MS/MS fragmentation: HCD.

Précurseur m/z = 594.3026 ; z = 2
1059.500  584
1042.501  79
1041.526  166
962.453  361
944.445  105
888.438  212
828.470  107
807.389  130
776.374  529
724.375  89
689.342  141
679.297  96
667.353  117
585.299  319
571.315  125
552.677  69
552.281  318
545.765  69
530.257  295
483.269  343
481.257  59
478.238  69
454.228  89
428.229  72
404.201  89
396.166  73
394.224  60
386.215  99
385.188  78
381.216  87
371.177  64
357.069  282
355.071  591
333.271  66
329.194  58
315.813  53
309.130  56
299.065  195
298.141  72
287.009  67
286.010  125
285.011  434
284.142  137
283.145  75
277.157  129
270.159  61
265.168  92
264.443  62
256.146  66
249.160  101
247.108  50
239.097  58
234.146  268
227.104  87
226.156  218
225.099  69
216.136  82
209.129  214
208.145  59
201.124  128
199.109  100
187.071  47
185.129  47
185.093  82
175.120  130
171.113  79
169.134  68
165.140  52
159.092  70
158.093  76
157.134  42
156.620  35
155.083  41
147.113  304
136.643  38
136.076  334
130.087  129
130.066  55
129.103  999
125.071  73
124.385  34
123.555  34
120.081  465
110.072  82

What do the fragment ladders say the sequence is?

Neutral precursor mass: 1186.591 Da, from m/z 594.3026 at charge 2+.

We read the y series from the C-terminus, starting from water plus a proton (19.018):
y1 147.113: +128.095 = K
y2 234.146: +87.033 = S
y3 381.216: +147.070 = F
y5 552.281: +171.065 = a gap that may be G + N (this step gives no order)
y6 689.342: +137.061 = H
y7 776.374: +87.032 = S
y8 962.453: +186.079 = W
y9 1059.500: +97.047 = P
Last y ion to MH+: 128.10 = K

b ladder, starting at 1.007 for a proton, read from the N-terminus:
b2 226.156: +225.149 = a gap that may be K + P (this step gives no order)
b(n) 807.389: +581.233 = an unresolved gap
Spacing between the final b ion and MH+ minus water: 362.20 = an unresolved gap

Together the steps give KPWSH(171.065 Da)FSK, with each open stretch written as its mass.

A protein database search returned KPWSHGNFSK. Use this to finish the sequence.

GN weighs 171.064, for the gap of 171.065.
The peptide's calculated mass is 1186.588 Da.

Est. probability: 99%
Ion assignments:
| m/z | ion |
|---|---|
| 110.07 | immonium H |
| 120.08 | immonium F |
| 129.10 | y1-H2O+ |
| 130.09 | y1-NH3+ |
| 147.11 | y1+ |
| 159.09 | immonium W |
| 208.15 | b2-H2O+ |
| 209.13 | b2-NH3+ |
| 216.14 | y2-H2O+ |
| 225.10 | int. SH |
| 226.16 | b2+ |
| 234.15 | y2+ |
| 256.15 | int. PW-CO |
| 284.14 | int. PW |
| 309.13 | int. HGN |
| 381.22 | y3+ |
| 394.22 | b3-H2O+ |
| 396.17 | int. SHGN |
| 404.20 | b7++ |
| 478.24 | y4-NH3+ |
| 481.26 | b4-H2O+ |
| 530.26 | y9++ |
| 552.28 | y5+ |
| 585.30 | precursor-H2O++ |
| 679.30 | int. PWSHGN |
| 689.34 | y6+ |
| 776.37 | y7+ |
| 807.39 | b7+ |
| 944.45 | y8-H2O+ |
| 962.45 | y8+ |
| 1059.50 | y9+ |